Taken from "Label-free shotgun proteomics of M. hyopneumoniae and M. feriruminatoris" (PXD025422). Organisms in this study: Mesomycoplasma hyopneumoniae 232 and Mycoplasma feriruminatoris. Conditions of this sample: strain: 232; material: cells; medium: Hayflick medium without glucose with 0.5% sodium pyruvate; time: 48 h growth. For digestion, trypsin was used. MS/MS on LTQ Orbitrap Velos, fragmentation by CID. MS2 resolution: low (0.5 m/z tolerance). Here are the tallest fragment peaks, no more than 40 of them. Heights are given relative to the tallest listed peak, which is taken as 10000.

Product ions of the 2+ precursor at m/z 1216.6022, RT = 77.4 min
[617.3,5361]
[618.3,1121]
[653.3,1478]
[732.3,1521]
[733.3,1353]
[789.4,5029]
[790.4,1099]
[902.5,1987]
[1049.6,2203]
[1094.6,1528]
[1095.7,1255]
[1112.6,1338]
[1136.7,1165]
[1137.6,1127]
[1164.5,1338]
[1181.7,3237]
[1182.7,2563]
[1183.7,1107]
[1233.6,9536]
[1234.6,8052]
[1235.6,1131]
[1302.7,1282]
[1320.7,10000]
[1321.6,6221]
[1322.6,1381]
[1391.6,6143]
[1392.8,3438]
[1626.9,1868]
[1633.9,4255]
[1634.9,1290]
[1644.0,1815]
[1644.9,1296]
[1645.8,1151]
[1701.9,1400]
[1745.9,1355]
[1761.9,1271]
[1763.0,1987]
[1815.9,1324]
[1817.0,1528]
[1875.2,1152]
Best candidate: IDTIDIQNQASPSFLGN(+0.98)GGQEVK
Est. probability: 90%
Elemental formula: C104H166N28O39
Precursor error: +1.3 ppm
Backbone bonds with an ion: 11 of 22
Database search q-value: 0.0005
Protein: DUF1410 domain-containing protein (mhp447, Q600K8)
Residues: 2591-2613
Protein's organism: Mesomycoplasma hyopneumoniae
Measured neutral mass: 2431.190 Da
Interpreted peaks:
[617.3,5361] [y6]
[618.3,1121] [y6 iso1]
[653.3,1478] [b6-H2O]
[732.3,1521] [y7]
[733.3,1353] [unassigned]
[789.4,5029] [y8]
[790.4,1099] [y8 iso1]
[902.5,1987] [y9]
[1049.6,2203] [y10]
[1094.6,1528] [b10-H2O]
[1095.7,1255] [b10-H2O iso1]
[1112.6,1338] [b10]
[1136.7,1165] [y11]
[1137.6,1127] [unassigned]
[1164.5,1338] [unassigned]
[1181.7,3237] [b11-H2O]
[1182.7,2563] [b11-H2O iso1]
[1183.7,1107] [unassigned]
[1233.6,9536] [y12]
[1234.6,8052] [y12 iso1]
[1235.6,1131] [unassigned]
[1302.7,1282] [y13-H2O]
[1320.7,10000] [y13]
[1321.6,6221] [y13 iso1]
[1322.6,1381] [unassigned]
[1391.6,6143] [y14]
[1392.8,3438] [y14 iso1]
[1626.9,1868] [b15-NH3]
[1633.9,4255] [y16]
[1634.9,1290] [y16 iso1]
[1644.0,1815] [b15]
[1644.9,1296] [b15 iso1]
[1645.8,1151] [unassigned]
[1701.9,1400] [unassigned]
[1745.9,1355] [unassigned]
[1761.9,1271] [y17]
[1763.0,1987] [unassigned]
[1815.9,1324] [b17]
[1817.0,1528] [b17 iso1]
[1875.2,1152] [unassigned]